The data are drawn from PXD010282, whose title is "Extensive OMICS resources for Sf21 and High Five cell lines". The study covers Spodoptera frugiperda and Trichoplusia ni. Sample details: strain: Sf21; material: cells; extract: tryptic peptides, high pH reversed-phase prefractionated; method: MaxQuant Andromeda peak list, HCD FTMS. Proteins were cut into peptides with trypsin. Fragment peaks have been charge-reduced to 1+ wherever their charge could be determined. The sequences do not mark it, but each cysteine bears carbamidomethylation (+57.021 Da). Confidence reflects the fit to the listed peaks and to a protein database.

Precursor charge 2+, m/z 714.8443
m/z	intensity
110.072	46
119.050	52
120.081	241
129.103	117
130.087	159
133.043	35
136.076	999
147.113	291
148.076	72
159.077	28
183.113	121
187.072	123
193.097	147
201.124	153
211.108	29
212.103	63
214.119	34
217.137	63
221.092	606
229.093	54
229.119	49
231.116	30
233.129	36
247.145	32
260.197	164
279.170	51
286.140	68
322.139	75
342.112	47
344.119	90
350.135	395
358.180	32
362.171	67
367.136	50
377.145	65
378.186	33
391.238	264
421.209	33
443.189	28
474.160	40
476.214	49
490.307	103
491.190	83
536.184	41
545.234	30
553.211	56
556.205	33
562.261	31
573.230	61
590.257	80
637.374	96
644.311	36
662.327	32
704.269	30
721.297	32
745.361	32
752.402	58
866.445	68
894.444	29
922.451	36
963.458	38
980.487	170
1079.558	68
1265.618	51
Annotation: 147.11 = y1, 260.20 = y2, 391.24 = y3, 490.31 = y4, 637.37 = y5, 752.40 = y6, 866.45 = y7, 980.49 = y8, 1079.56 = y9, 1265.62 = y11, 221.09 = b2, 350.14 = b3, 129.10 = y1-H2O, 130.09 = y1-NH3, 963.46 = y8-NH3, 545.23 = b5-H2O, 193.10 = a2, 322.14 = a3, 159.08 = internal GE-CO, 187.07 = internal GE, 201.12 = internal EV-CO, 211.11 = internal EV-H2O, 214.12 = internal VN, 229.09 = internal NN, 229.12 = internal EV, 231.12 = internal VM, 247.15 = internal FV, 286.14 = internal GEV, 344.12 = internal NND, 362.17 = internal DFV, 377.15 = internal NDF, 378.19 = internal FVM, 443.19 = internal VNND, 476.21 = internal NDFV, 491.19 = internal NNDF, 120.08 = imm F, 136.08 = imm Y
Plausible peptides:
  YGEVNNDFVMIK: 99%
Modifications: none | Theoretical neutral mass: 1427.6755 Da | Precursor error: -1.0 ppm | Cleavages seen: 11 of 11 | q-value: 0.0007 | Precursor neutral mass: 1427.674 Da